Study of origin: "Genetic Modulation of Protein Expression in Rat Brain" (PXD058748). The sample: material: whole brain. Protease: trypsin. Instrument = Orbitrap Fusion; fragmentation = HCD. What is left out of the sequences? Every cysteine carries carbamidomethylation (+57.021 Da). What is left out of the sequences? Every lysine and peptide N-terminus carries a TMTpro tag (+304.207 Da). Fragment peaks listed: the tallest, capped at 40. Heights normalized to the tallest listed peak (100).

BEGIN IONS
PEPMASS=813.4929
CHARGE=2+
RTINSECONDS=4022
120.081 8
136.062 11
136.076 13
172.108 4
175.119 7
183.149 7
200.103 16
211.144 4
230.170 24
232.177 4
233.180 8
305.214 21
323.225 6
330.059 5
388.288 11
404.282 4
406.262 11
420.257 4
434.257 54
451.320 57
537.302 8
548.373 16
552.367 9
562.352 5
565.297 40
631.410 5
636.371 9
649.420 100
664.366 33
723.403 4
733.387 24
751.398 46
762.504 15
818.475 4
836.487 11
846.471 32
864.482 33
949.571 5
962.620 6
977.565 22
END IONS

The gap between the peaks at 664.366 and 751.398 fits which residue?
Observed difference: 87.032. Matching residue: serine (S). Residue mass: 87.032.

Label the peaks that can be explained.
internal-LP-CO 183.15, internal-LP 211.14, whole tag 305.21, a1 406.26, b1 434.26, y1 451.32, a2 537.30, y2 552.37, b2 565.30, y3-H2O 631.41, a3 636.37, y3 649.42, b3 664.37, a4 723.40, b4-H2O 733.39, b4 751.40, y4 762.50, a5 836.49, b5-H2O 846.47, b5 864.48, a6 949.57, y6 962.62, b6 977.57

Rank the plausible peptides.
EMVSLLPTK
Est. probability: 99%
Competing matches: none